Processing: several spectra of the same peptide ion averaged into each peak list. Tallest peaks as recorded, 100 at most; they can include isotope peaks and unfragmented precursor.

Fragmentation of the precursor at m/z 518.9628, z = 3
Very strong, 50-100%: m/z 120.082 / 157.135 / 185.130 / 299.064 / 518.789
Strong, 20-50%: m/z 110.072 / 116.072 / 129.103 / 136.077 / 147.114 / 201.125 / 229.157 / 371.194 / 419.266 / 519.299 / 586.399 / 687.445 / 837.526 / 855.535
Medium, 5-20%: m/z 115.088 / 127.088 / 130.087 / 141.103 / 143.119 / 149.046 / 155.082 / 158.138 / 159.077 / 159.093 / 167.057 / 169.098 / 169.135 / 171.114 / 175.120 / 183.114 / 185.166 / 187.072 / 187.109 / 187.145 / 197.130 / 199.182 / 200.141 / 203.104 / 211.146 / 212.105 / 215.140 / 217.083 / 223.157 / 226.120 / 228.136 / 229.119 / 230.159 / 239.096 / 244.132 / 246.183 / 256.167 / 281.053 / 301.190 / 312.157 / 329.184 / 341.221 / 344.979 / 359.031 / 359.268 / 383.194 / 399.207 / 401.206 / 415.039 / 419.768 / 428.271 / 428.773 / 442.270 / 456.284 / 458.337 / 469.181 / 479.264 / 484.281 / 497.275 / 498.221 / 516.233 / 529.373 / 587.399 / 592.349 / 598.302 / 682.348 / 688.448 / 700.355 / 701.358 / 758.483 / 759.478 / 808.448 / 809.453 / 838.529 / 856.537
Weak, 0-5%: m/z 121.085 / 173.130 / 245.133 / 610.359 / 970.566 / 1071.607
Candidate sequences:
#1 ALADITDPATGAVIVK	high
Cleavages seen: 14 of 15; From protein: Formate dehydrogenase-O major subunit (fdoG, P32176); Residues: 701-716; Species: Escherichia coli
Assignments:
129.103 → y1-H2O
130.087 → y1-NH3
141.103 → internal PA-CO
143.119 → internal AV-CO
147.114 → y1
157.135 → a2
158.138 → a2 13C
159.077 → internal TG
169.098 → internal PA
171.114 → internal AV
185.130 → b2
187.072 → internal AD
187.145 → internal IT-CO
197.130 → internal IT-H2O
201.125 → internal DI-CO
215.140 → internal IT
217.083 → internal TD
228.136 → internal GAV
229.119 → internal DI
229.157 → y2-NH3
230.159 → y2-NH3 13C
246.183 → y2
256.167 → b3
329.184 → internal TGAV
341.221 → internal GAVI
359.268 → y3
371.194 → b4
401.206 → internal ADIT
419.266 → y9-H2O(2+)
419.768 → y9-H2O(2+) 13C
428.271 → y9(2+)
428.773 → y9(2+) 13C
456.284 → a5
458.337 → y4
484.281 → b5
497.275 → internal PATGAV
529.373 → y5
586.399 → y6
587.399 → y6 13C
682.348 → b7-H2O
687.445 → y7
688.448 → y7 13C
700.355 → b7
701.358 → b7 13C
758.483 → y8
759.478 → y8 13C
837.526 → y9-H2O
838.529 → y9-H2O 13C
855.535 → y9
856.537 → y9 13C
970.566 → y10
1071.607 → y11

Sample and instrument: The material is from Escherichia coli. Fragmentation technique: HCD.